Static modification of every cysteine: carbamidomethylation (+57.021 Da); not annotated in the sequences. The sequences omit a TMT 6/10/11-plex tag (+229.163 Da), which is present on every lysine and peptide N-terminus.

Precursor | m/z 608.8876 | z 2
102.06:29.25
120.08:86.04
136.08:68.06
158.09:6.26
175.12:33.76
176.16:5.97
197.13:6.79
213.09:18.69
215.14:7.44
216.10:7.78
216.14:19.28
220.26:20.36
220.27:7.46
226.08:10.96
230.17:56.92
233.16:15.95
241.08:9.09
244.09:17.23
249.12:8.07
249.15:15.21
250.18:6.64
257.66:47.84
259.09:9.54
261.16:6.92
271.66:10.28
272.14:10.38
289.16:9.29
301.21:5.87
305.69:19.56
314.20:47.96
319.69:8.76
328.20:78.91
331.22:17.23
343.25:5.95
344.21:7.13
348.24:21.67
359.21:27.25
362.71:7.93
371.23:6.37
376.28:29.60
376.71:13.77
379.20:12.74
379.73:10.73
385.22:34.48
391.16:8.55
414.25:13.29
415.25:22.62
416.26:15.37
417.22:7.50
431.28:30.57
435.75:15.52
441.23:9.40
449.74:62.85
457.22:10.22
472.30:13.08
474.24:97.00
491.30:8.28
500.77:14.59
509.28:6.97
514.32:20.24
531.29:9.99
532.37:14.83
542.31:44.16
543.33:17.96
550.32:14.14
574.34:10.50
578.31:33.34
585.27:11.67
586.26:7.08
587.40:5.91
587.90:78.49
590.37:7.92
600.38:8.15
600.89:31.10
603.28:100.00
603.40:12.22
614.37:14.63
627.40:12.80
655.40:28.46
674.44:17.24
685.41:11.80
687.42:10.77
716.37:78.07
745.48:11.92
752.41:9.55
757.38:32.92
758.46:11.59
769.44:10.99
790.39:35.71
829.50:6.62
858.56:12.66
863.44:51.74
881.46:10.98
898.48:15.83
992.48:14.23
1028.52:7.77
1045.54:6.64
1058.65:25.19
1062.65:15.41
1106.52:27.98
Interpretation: ELAAAGVK
Chance of being right: 0.90
Elemental formula: C49[13C]8H99N11[15N]2O15
Theoretical neutral mass: 1215.7593 Da
Mass error: +1.1 ppm
Explained intensity: 13%
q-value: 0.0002
Order not fixed by the main ion series: G6-V7
Assignments: 102.06 (imm. E) | 230.17 (intact tag) | 331.22 (a1) | 359.21 (b1) | 376.28 (y1) | 472.30 (b2) | 532.37 (y3) | 543.33 (b3) | 603.40 (y4) | 614.37 (b4) | 674.44 (y5) | 685.41 (b5) | 745.48 (y6) | 858.56 (y7)

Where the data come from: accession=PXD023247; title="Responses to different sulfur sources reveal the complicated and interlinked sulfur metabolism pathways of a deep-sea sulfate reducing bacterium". The origin of the sample is Oceanidesulfovibrio marinus. Experimental condition: run type: fraction series; strain: CS1; material: cells. The digest was prepared with trypsin. MS instrument: Q Exactive Plus | fragmentation: HCD.